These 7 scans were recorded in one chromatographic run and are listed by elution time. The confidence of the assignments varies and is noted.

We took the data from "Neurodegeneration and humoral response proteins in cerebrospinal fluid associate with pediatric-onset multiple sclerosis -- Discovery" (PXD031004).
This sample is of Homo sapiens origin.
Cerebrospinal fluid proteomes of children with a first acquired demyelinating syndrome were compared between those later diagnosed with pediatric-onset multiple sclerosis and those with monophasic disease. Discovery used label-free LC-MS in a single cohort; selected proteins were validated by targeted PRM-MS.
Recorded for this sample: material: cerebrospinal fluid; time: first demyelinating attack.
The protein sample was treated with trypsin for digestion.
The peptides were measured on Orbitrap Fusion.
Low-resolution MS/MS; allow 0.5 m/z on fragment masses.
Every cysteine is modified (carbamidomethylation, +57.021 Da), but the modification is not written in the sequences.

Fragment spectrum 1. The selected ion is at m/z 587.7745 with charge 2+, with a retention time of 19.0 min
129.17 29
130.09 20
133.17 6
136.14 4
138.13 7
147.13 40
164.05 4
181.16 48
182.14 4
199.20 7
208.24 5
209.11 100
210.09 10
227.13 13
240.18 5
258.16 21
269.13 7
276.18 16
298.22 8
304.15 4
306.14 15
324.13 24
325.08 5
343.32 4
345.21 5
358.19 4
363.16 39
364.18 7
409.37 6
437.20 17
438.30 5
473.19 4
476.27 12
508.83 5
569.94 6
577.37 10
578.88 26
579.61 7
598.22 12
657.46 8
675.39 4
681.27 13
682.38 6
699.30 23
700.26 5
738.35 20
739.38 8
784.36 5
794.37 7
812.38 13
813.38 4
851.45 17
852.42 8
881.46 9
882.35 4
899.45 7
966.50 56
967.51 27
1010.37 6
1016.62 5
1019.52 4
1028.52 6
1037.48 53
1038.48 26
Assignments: no ion series assigned
Hits: no reliable match

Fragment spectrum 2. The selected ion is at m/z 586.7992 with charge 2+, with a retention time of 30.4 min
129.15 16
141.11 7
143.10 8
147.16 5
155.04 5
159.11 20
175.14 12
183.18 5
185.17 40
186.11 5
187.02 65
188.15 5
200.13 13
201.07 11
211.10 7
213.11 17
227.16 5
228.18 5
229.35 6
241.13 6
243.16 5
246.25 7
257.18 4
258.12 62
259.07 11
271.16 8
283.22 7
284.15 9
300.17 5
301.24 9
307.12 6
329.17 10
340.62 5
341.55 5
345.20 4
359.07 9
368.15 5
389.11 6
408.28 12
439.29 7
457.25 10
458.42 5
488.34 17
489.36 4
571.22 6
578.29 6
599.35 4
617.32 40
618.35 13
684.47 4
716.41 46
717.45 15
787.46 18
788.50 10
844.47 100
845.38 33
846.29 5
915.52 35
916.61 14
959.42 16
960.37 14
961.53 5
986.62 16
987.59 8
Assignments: 175.14 (y(1)); 241.13 (b(2)-NH3); 258.12 (b(2)); 329.17 (y(3)); 345.20 (b(3)); 684.47 (y(7)); 844.47 (b(9)); 845.38 (b(9) 13C); 915.52 (y(10)); 916.61 (y(10) 13C); 986.62 (y(11)); 987.59 (y(11) 13C)
Hits:
1. WASGSRGAAGPR (prob. 0.98)

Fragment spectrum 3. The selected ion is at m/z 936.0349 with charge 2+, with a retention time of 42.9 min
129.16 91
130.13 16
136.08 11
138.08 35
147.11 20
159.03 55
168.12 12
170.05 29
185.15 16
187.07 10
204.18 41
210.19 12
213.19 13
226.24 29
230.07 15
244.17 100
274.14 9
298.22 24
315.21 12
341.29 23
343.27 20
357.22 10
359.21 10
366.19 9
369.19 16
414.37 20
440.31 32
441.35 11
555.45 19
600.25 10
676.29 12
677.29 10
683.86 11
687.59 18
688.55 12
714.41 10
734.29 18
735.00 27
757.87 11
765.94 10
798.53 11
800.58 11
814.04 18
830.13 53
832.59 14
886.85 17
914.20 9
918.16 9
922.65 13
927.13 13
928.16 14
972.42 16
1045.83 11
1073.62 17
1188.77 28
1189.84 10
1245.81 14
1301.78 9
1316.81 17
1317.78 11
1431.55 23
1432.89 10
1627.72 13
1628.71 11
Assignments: 129.16 (y(1)-H2O); 147.11 (y(1)); 159.03 (imm W); 185.15 (a(2)); 213.19 (b(2)); 226.24 (y(2)-H2O); 244.17 (y(2)); 341.29 (b(3)); 357.22 (y(3)); 414.37 (y(4)); 440.31 (b(4)); 441.35 (b(4) 13C); 555.45 (b(5)); 600.25 (y(5)); 687.59 (y(6)); 765.94 (y(14)^2); 798.53 (b(7)); 800.58 (y(7)); 830.13 (y(15)^2); 886.85 (y(16)^2); 927.13 (precursor-H2O^2); 972.42 (y(9)); 1073.62 (y(10)); 1188.77 (y(11)); 1189.84 (y(11) 13C); 1316.81 (y(12)); 1317.78 (y(12) 13C); 1431.55 (y(13))
Hits:
1. VIKVDKDTATLSWGLPK (prob. 0.99)

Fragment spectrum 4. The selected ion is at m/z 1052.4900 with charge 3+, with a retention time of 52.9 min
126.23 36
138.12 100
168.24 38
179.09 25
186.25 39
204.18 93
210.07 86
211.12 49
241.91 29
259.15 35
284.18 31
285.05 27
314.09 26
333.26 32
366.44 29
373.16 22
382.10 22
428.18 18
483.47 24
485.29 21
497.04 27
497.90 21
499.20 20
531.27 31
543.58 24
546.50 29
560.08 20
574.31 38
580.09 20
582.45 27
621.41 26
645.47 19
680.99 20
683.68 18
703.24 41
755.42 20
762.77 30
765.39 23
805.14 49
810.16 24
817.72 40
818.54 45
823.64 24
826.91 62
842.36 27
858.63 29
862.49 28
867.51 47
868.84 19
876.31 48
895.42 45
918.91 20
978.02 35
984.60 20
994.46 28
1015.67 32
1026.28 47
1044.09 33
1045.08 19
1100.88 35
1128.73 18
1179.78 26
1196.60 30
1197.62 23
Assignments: 333.26 (y(2)); 382.10 (b(3)-H2O); 531.27 (b(4)); 582.45 (b(10)^2); 621.41 (y(11)^2); 765.39 (b(6)); 826.91 (b(15)^2); 867.51 (b(16)-H2O^2 or y(7)-H2O); 876.31 (b(16)^2); 1100.88 (b(20)^2); 1128.73 (y(10))
Hits:
1. HFDMPHDIVASEDGTVYIGDAHTNTVWK (prob. 0.90)

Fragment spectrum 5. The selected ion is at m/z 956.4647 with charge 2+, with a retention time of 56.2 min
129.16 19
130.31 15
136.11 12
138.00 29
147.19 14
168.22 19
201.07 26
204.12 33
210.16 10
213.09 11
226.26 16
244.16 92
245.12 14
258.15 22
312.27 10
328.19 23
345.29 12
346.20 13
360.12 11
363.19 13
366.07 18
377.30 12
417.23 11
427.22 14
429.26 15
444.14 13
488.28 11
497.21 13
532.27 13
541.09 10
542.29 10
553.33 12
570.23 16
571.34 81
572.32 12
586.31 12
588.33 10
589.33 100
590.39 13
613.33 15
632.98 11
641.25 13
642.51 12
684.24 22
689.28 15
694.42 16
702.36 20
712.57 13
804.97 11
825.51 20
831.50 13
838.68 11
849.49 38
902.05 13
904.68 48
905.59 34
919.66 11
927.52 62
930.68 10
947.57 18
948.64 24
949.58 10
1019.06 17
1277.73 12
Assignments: 312.27 (b(3)-H2O); 444.14 (a(5)); 488.28 (y(4)-H2O); 553.33 (b(6)-H2O); 571.34 (b(6)); 572.32 (b(6) 13C); 589.33 (y(5)-H2O); 590.39 (y(5)-H2O 13C); 684.24 (b(7)); 694.42 (y(6)); 831.50 (y(7)); 947.57 (precursor-H2O^2)
Hits:
1. EEAAAVLPQTAHSTSPM[Oxidation]R (prob. 0.35)
2. something else (prob. 0.65)

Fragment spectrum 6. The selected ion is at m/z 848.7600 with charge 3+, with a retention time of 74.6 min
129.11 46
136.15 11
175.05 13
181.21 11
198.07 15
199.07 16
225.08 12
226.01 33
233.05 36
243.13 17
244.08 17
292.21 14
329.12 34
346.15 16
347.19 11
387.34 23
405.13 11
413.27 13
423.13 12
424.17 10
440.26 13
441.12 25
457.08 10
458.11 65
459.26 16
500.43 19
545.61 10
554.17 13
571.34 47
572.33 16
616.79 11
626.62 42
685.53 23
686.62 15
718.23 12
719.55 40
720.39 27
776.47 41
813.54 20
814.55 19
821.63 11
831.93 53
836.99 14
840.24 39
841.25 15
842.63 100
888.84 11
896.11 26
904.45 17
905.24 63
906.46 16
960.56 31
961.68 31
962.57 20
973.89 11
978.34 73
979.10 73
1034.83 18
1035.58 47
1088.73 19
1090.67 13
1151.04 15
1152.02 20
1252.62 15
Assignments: 129.11 (y(1)-H2O); 225.08 (b(2)-H2O); 243.13 (b(2)); 346.15 (y(3)-NH3); 413.27 (y(7)^2); 719.55 (y(13)^2); 776.47 (y(14)^2); 904.45 (y(8)-H2O); 1152.02 (y(21)^2)
Hits:
1. ELGEHGKEILLSNSDPHDIPESK (prob. 0.90)

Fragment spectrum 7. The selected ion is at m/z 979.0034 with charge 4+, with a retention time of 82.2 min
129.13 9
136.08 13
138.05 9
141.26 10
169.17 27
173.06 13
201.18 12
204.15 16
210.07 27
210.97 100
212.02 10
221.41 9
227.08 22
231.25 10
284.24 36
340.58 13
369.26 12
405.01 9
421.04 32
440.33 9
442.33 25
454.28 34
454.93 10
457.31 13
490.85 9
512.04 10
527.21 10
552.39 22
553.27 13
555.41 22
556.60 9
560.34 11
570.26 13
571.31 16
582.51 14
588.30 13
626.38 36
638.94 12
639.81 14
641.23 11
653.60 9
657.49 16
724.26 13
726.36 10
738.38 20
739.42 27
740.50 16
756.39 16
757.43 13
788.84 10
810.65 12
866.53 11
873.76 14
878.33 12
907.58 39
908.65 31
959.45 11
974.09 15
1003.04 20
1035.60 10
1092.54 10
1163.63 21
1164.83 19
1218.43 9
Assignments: 136.08 (imm Y); 201.18 (b(2)); 442.33 (y(4)); 454.28 (y(9)^2); 555.41 (y(5)); 556.60 (y(5) 13C); 626.38 (y(6)); 739.42 (y(7)); 740.50 (y(7) 13C); 810.65 (y(8)); 907.58 (y(9)); 1092.54 (y(11)); 1218.43 (y(23)^2)
Hits:
1. TVGSEVQDSHSTSYPSLLSHLTSMYLNAPALALPVAR (prob. 0.90)